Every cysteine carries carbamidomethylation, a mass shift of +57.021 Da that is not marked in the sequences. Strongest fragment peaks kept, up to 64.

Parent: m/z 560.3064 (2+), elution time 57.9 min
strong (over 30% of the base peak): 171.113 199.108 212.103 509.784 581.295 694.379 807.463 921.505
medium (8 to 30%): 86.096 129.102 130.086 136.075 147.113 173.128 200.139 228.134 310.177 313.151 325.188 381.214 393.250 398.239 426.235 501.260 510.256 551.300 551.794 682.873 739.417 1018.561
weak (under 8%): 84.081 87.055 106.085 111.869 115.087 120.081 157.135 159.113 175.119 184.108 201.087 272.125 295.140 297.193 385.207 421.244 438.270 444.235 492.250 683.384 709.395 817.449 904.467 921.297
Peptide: TPNLLAEAYK 99%
Mods: none; Precursor mass error: +1.0 ppm; Intensity explained: 86%; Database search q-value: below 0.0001; Source protein: Myb family DNA-binding domain-containing protein (TGME49_275480, S8GDA5); Location: 437-446; Organism: Toxoplasma gondii; Measured neutral mass: 1118.598 Da; Order not fixed by the main ion series: none
Fragment annotation: y6 (694.379) | y8 (921.505) | y9²⁺ (509.784) | y5 (581.295) | y7 (807.463) | a2 (171.113) | PN internal (212.103) | b2 (199.108) | y3 (381.214) | y2 (310.177) | y1 (147.113) | PNL internal (325.188) | y4 (510.256) | imm. Y (136.075) | imm. L/I (86.096) | b3 (313.151) | b4 (426.235) | y1-H2O (129.102) | y9 (1018.561) | y1-NH3 (130.086) | NL-CO internal (200.139) | precursor-H2O²⁺ (551.300) | a4 (398.239) | precursor-NH3²⁺ (551.794) | NL internal (228.134) | AEA internal (272.125) | PNLL internal (438.270) | LAEA internal (385.207) | imm. N (87.055) | b3-H2O (295.140) | AE internal (201.087) | imm. K-NH3 (84.081) | y4-H2O (492.250) | PN-CO internal (184.108)

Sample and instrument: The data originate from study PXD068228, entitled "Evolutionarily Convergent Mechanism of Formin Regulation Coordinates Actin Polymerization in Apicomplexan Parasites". The material is from Toxoplasma gondii ME49. Proteolysis was carried out with trypsin. Data acquired on Orbitrap Eclipse.